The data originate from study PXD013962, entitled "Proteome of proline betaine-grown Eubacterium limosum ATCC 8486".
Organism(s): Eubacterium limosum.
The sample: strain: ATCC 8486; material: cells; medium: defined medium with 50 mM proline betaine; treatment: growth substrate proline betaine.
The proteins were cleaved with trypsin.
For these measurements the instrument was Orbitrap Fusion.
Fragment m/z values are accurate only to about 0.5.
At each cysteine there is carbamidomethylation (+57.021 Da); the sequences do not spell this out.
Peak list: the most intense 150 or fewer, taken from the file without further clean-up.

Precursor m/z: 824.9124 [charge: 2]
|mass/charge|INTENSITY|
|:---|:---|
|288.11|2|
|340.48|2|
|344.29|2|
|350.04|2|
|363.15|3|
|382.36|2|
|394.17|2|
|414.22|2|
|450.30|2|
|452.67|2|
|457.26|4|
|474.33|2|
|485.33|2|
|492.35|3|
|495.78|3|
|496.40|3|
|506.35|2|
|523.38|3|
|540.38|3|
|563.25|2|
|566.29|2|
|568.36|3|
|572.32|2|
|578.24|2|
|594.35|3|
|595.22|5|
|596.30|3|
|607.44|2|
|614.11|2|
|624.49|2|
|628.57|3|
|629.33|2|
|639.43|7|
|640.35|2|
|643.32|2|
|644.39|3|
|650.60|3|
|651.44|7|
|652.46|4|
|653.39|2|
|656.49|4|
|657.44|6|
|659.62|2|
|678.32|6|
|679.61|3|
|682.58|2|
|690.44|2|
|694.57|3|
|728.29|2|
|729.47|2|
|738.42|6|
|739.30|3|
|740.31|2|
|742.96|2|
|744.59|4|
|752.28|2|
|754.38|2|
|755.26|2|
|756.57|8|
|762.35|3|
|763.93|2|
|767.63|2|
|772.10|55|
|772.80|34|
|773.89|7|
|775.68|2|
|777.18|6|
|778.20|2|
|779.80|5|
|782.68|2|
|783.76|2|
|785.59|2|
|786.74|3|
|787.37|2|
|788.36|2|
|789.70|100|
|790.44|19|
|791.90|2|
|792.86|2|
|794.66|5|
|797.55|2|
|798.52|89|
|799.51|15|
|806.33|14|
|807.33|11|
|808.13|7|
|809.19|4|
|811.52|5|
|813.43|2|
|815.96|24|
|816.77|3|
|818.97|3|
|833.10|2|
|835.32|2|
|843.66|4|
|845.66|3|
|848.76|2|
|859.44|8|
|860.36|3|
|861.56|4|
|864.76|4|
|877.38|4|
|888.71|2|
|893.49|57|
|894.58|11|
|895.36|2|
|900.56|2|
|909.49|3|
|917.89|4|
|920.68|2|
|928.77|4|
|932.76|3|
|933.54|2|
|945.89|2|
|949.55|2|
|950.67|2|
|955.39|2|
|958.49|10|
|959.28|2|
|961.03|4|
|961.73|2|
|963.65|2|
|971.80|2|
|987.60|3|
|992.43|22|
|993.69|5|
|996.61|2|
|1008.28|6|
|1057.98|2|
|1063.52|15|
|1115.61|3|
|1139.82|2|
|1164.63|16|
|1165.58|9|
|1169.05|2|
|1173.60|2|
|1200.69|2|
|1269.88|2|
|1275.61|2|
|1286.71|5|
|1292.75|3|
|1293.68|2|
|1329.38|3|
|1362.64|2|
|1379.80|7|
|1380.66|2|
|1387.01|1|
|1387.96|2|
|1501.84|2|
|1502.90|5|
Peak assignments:
- 893.49: y7
- 815.96: precursor-H2O²⁺
- 992.43: y8
- 1164.63: y10
- 1063.52: y9
- 806.33: y6
- 894.58: y7+i
- 1165.58: y10+i
- 756.57: b8
- 639.43: b7-H2O
- 1379.80: y12
- 738.42: b8-H2O
- 678.32: y5
- 657.44: b7
- 1502.90: b14
- 1286.71: b12
- 457.26: a5
- 843.66: b9
- 739.30: b8-H2O+i
- 363.15: y3
- 568.36: b6-H2O
- 1292.75: y11
- 492.35: y4
- 1293.68: y11+i
- 485.33: b5
- 1380.66: y12+i
ID: LGVSQTAVSQWETDK
How sure: 0.99
Formula: C71H113N19O26
Theoretical neutral mass: 1647.8104 Da
Intensity explained: 28%
Bonds covered: 11 of 14
Protein's organism: Eubacterium limosum
Measured neutral mass: 1647.810 Da
Order not fixed by the main ion series: L1-V3, T13-D14